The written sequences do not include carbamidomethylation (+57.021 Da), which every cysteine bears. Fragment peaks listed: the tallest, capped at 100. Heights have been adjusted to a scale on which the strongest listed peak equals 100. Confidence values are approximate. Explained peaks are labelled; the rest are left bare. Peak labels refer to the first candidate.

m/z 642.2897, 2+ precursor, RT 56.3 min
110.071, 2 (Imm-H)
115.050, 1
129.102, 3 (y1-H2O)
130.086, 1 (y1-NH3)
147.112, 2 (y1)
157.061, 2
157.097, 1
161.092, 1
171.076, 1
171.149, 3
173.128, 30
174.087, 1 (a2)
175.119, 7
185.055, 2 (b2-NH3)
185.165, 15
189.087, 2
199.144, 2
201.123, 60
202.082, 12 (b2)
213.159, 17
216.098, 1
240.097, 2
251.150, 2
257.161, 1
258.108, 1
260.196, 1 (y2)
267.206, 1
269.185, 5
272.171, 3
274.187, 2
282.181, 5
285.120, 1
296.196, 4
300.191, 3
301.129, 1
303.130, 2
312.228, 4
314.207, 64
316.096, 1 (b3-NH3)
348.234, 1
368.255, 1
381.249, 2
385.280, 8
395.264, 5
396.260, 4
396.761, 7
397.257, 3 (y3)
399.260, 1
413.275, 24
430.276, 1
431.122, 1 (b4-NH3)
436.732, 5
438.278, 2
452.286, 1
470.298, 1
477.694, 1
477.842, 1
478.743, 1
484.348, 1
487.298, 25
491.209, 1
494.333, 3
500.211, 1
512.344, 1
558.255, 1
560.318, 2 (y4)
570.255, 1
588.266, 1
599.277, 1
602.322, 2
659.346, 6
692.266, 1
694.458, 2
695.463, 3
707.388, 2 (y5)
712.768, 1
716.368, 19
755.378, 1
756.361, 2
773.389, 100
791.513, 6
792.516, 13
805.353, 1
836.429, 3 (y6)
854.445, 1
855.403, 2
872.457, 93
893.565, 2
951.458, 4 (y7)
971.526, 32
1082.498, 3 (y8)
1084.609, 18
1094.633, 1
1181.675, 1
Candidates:
* SNMDEFYHIK [probable]
Modifications: none
Calculated monoisotopic mass: 1282.5652 Da
Error: -0.3 ppm
Explained intensity: 6%
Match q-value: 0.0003
Species: Phaffia rhodozyma
Stretches of unproven order: S1-N2
Looks chimeric with: STSNTPPVIIPR, charge 2, m/z 641.36; its peaks: y1 175.119, b2 189.087, y2 272.171, b5 491.209, b6 588.266, y6 694.458, y7 791.513

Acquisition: The sample material stems from Phaffia rhodozyma. Conditions of this sample: strain: CBS 6938; material: cells; time: 12 h culture; extract: K-ε-GG ubiquitin remnant peptide enrichment. Protease: trypsin. The peptide ions were fragmented by HCD; the mass spectrometer was Q Exactive HF-X.